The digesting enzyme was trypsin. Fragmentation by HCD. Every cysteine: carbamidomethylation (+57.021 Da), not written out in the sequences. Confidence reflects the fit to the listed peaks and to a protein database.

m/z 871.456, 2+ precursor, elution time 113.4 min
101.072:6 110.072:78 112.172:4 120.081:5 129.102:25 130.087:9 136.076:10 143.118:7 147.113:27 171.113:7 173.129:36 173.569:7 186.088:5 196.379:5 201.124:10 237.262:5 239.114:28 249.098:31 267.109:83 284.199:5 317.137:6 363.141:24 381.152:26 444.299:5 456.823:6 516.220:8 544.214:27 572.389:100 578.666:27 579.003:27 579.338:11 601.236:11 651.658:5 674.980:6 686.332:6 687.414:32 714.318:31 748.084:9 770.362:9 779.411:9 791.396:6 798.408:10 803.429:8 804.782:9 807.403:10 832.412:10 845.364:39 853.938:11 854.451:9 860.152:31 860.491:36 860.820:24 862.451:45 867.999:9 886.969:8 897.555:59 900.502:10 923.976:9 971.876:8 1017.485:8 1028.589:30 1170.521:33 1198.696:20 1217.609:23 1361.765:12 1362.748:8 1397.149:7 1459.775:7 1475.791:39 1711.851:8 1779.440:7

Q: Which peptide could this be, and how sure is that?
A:
- HENYGLMPLN(deam)GVLRK (prob. 0.99)

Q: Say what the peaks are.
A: 110.072 -> imm. H | 129.102 -> y1-18 | 130.087 -> y1-17 | 136.076 -> imm. Y | 143.118 -> int(GL-28) | 147.113 -> y1 | 171.113 -> int(GL) | 239.114 -> a2 | 249.098 -> b2-18 | 267.109 -> b2 | 363.141 -> b3-18 | 381.152 -> b3 | 516.220 -> a4 | 544.214 -> b4 | 572.389 -> y5 | 601.236 -> b5 | 687.414 -> y6 | 714.318 -> b6 | 798.408 -> b14^2+ | 845.364 -> b7 | 862.451 -> precursor-18^2+ | 897.555 -> y8 | 1028.589 -> y9 | 1170.521 -> b10 | 1198.696 -> y11 | 1361.765 -> y12 | 1475.791 -> y13